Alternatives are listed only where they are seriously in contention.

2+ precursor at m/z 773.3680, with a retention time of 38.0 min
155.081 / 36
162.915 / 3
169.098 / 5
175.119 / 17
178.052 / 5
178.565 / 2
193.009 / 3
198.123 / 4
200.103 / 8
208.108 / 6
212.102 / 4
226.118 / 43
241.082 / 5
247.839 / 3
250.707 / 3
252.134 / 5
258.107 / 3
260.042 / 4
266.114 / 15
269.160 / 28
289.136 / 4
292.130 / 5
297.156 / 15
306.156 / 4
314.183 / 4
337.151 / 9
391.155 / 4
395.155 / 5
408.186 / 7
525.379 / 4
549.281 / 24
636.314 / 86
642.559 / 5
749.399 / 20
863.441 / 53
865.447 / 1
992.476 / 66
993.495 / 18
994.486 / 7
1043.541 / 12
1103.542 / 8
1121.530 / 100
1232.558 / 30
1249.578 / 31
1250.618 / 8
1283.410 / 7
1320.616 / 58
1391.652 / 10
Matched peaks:
y1+	175.119
y2+	306.156
y5+	549.281
y6+	636.314
y7+	749.399
y8+	863.441
y9+	992.476
y10+	1121.530
y11+	1249.578
y12+	1320.616
y13+	1391.652
b2+	155.081
b3+	226.118
b4+	297.156
y2-NH3+	289.136
y11-NH3+	1232.558
b3-H2O+	208.108
b5-NH3+	408.186
a3+	198.123
a4+	269.160
int(PA)	169.098
int(AQ)	200.103
int(QE)	258.107
Sequence: GPAAQEENISGSVMR
P(correct): 99%
Other possibilities: none in contention
Formula: C62H104N20O24S
Theoretical neutral mass: 1544.7253 Da
Explained intensity: 81%
Order not fixed by the main ion series: G1-P2, G11-V13

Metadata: Experimental condition: organism: Carassius carassius. Enzyme used for proteolysis: trypsin. Analysis was carried out on Q Exactive.